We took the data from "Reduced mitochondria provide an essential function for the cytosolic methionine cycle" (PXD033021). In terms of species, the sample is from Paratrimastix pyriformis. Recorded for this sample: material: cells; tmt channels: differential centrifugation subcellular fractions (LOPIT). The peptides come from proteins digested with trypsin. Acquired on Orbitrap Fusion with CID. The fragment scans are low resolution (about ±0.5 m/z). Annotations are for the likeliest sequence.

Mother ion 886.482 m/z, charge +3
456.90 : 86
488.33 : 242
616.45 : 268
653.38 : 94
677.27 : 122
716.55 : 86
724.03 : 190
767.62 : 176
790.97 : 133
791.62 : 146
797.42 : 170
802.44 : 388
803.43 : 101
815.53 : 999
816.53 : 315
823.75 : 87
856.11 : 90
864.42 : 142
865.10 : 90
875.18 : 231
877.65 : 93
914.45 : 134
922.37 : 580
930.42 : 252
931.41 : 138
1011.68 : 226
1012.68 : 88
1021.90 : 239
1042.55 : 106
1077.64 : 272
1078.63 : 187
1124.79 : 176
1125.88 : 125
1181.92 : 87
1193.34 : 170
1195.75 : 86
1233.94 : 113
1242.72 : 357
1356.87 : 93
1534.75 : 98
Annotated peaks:
y4 488.33
y5 +Q 616.45
y6 +W 802.44
y7 +Q 930.42
y8 +F 1077.64
y10^2 +DL 653.38
y13^2 +GNG 767.62
y16^2 +PVL 922.37
b6 716.55
b7 +V 815.53
b9 +PV 1011.68
b10 +L 1124.79
b13^2 +GNG 677.27
b15^2 +DL 790.97
b8^2 or y7-H2O^2 456.90
b16^2 or y15-H2O^2 864.42
b18^2 or y18^2 1021.90
y6 isotope 803.43
b7 isotope 816.53
y7 isotope 931.41
b9 isotope 1012.68
y8 isotope 1078.63
b10 isotope 1125.88
Peptide matches:
* (tmt)-VAAGSTVPVLGNGDLFQWQDVVR	0.99
Mods: a TMT 6/10/11-plex tag on the N-terminus
Calculated monoisotopic mass: 2656.4176 Da
Share of listed intensity explained: 70%
Bonds covered: 10 of 22
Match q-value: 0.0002
Measured neutral mass: 2656.424 Da
Stretches of unproven order: V1-T6, P8-V9, G11-G13, D14-L15, D20-R23